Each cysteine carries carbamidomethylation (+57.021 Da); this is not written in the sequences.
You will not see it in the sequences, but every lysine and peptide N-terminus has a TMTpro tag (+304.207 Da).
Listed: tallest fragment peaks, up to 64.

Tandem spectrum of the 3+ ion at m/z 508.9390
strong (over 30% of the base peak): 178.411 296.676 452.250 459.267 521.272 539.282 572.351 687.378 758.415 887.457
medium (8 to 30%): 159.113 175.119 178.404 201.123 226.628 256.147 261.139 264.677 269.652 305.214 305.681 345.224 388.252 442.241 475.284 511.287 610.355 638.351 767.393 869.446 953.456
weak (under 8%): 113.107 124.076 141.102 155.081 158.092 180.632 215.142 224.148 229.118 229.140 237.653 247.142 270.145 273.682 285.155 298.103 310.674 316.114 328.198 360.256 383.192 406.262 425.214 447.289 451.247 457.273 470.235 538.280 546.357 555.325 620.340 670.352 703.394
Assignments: 175.119 is y1 | 345.224 is y3 | 459.267 is y4 | 572.351 is y5 | 687.378 is y6 | 758.415 is y7 | 887.457 is y8 | 452.250 is b1 | 539.282 is b2 | 638.351 is b3 | 767.393 is b4 | 953.456 is b6 | 158.092 is y1-NH3 | 328.198 is y3-NH3 | 442.241 is y4-NH3 | 555.325 is y5-NH3 | 670.352 is y6-NH3 | 869.446 is y8-H2O | 475.284 is b2-CH4SO | 521.272 is b2-H2O | 620.340 is b3-H2O | 703.394 is b4-CH4SO | 511.287 is a2 | 610.355 is a3 | 201.123 is VE-CO internal | 229.118 is VE internal | 285.155 is ING internal | 298.103 is EAD-H2O internal | 316.114 is EAD internal | 305.214 is tag ion
Matches:
* M(+15.99)SVEADINGLR	0.99
Modified residues: oxidation on M1 | Formula: C57[13C]7H110N16[15N]2O22S | Monoisotopic mass: 1523.7938 Da | Intensity explained: 71% | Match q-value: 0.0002 | Measured neutral mass: 1523.795 Da

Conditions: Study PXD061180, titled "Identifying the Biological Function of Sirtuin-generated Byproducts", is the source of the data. In terms of species, the sample is from Homo sapiens. Conditions of this sample: strain: HCT116; material: cell lysate; extract: soluble fraction after 48-58 °C heat gradient; multiplexed treatments: water control, O-acetyl-ADP-ribose, ADP-ribose, nicotinamide, NAD, AMP (1 mM each). Peptides were generated by digestion with trypsin. These are HCD spectra acquired on Orbitrap Fusion Lumos.